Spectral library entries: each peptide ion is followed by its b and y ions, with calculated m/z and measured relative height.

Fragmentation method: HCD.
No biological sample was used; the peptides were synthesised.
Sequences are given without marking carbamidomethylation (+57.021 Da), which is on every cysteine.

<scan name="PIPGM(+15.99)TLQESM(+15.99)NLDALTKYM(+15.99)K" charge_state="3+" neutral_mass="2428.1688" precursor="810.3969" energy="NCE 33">
<mass_to_charge>147.113 211.144 294.148 343.681 400.223 435.741 457.212 512.254 585.307 606.818 613.301 686.354 723.852 726.385 799.438 854.444 870.475 983.487 985.502 1070.519 1098.586 1110.023 1212.629</mass_to_charge>
<relInt>0.295 0.791 0.504 0.085 0.165 0.216 0.699 0.085 0.546 0.089 0.134 0.856 0.106 0.200 0.370 0.184 0.766 0.220 1.000 0.102 0.179 0.123 0.171</relInt>
<ann>"y1" "b2" "y2" "y5^2+" "y6^2+" "y7^2+" "y3" "b5" "y4" "y10^2+" "b6" "y5" "y12^2+" "b7" "y6" "b8" "y7" "b9" "y8" "b10" "y9" "y19^2+" "y10"</ann>
</scan>

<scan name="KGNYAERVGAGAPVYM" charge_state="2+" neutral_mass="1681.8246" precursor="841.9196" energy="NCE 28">
<mass_to_charge>313.122 509.243 587.802 636.328 685.862 767.394 1046.538 1174.596 1220.609 1370.718 1554.737</mass_to_charge>
<relInt>0.297 0.390 0.232 0.258 1.000 0.727 0.144 0.469 0.075 0.158 0.089</relInt>
<ann>"y2" "y4" "b12^2+" "b13^2+" "b14^2+" "b15^2+" "b10" "b12" "y12" "b14" "y15"</ann>
</scan>

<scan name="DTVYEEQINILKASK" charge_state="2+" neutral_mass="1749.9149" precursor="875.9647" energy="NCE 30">
<mass_to_charge>147.113 217.082 234.145 305.182 316.150 433.277 479.214 507.819 546.361 572.340 608.256 636.862 659.445 718.393 737.299 767.927 773.488 818.451 865.357 886.572 978.441 1014.631 1092.484 1143.673 1205.568 1272.716 1318.652 1435.779 1517.785 1534.848</mass_to_charge>
<relInt>0.280 0.672 0.461 0.792 1.000 0.705 0.352 0.024 0.569 0.122 0.248 0.197 0.219 0.981 0.174 0.295 0.847 0.091 0.165 0.605 0.135 0.587 0.078 0.957 0.170 0.886 0.028 0.819 0.084 0.035</relInt>
<ann>"y1" "b2" "y2" "y3" "b3" "y4" "b4" "y9^2+" "y5" "y10^2+" "b5" "y11^2+" "y6" "y12^2+" "b6" "y13^2+" "y7" "y14^2+" "b7" "y8" "b8" "y9" "b9" "y10" "b10" "y11" "b11" "y12" "b13" "y13"</ann>
</scan>

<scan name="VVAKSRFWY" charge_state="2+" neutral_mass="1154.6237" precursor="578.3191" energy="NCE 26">
<mass_to_charge>182.081 199.144 270.181 368.160 398.276 443.732 479.251 485.308 487.782 528.785 641.409 671.330 758.362 788.478 886.457 957.494 974.557 1056.562</mass_to_charge>
<relInt>0.109 0.380 0.084 0.027 0.027 0.113 0.677 0.016 0.127 0.348 0.025 0.036 0.350 0.030 0.237 1.000 0.040 0.062</relInt>
<ann>"y1" "b2" "b3" "y2" "b4" "y6^2+" "y7^2+" "b5" "b8^2+" "y8^2+" "b6" "y4" "y5" "b7" "y6" "y7" "b8" "y8"</ann>
</scan>

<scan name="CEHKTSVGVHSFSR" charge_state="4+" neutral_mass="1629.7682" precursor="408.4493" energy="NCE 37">
<mass_to_charge>175.119 262.151 290.081 317.159 366.693 395.204 408.193 409.219 427.139 444.738 488.254 496.251 555.234 602.825 633.310 732.379 743.314 789.400 888.469 899.404 975.501 1076.548</mass_to_charge>
<relInt>0.349 0.187 0.027 0.386 0.025 0.144 0.043 0.349 0.138 0.052 0.049 1.000 0.049 0.021 0.386 0.043 0.017 0.223 0.034 0.033 0.027 0.016</relInt>
<ann>"y1" "y2" "b2" "y5^2+" "y6^2+" "y7^2+" "b11^3+" "y3" "b3" "y8^2+" "y9^2+" "y4" "b4" "y11^2+" "y5" "y6" "b6" "y7" "y8" "b8" "y9" "y10"</ann>
</scan>